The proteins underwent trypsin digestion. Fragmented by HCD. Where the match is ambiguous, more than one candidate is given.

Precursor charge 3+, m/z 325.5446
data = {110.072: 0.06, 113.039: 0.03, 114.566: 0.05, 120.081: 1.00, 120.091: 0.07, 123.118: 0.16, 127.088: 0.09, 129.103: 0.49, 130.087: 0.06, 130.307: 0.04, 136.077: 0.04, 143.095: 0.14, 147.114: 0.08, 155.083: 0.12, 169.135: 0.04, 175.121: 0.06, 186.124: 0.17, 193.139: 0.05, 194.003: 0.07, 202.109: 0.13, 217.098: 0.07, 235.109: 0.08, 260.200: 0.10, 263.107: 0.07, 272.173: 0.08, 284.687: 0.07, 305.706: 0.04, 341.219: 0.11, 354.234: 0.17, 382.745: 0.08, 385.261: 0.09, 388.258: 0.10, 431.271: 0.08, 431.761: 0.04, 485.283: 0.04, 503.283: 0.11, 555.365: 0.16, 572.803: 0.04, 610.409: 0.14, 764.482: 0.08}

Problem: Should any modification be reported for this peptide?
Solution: No, none to report.

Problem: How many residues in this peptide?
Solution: 9 residues.

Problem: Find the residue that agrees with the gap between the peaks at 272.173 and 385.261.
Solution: The difference is 113.088, which corresponds to leucine or isoleucine (L/I), residue mass 113.084.

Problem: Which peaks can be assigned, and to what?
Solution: 175.12 = y1, 272.17 = y2, 385.26 = y3, 610.41 = y5, 305.71 = y5++, 354.23 = y6++, 764.48 = y7, 382.75 = y7++, 431.27 = y8++

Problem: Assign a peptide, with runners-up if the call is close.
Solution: IPGPPKLPR
Estimated probability: 0.99

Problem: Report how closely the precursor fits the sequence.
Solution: Expected m/z 325.5430; deviation +4.8 ppm.

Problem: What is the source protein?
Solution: Succinate dehydrogenase assembly factor 4, mitochondrial (SDH8, P38345), residues 38 to 46.

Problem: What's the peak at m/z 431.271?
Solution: The ion y8++ gives the peak at m/z 431.271; it corresponds to the last 8 residues (PGPPKLPR), charge 2+.

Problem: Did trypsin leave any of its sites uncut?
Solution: Yes, 1: after K6.